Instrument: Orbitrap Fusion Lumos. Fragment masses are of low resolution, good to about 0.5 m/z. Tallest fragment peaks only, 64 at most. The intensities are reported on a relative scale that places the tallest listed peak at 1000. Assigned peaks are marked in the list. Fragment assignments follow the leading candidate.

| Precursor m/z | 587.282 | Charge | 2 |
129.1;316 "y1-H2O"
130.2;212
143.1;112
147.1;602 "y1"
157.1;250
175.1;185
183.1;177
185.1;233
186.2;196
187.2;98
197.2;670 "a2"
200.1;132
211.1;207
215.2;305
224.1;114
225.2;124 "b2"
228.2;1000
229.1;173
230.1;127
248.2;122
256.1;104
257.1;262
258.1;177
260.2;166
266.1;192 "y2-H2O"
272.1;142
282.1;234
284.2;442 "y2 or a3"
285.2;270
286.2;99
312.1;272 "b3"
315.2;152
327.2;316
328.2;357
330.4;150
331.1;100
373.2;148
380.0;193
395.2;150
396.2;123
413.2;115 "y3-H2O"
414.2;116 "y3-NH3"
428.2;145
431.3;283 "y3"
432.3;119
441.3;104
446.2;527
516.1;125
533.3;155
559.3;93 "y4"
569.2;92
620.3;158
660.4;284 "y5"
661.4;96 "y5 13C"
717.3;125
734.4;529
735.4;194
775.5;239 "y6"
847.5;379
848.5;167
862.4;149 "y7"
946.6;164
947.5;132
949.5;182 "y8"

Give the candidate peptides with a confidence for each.
[-17.0265]-QISSDTQFHK
Conf.: 99%
Next best: none in contention

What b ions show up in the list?
b2 and b3.

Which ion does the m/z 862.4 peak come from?
Ion y7 is the peak at m/z 862.4: the last 7 residues (SDTQFHK), charge 1+.

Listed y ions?
y1, y3, y4, y5, y6, y7 and y8.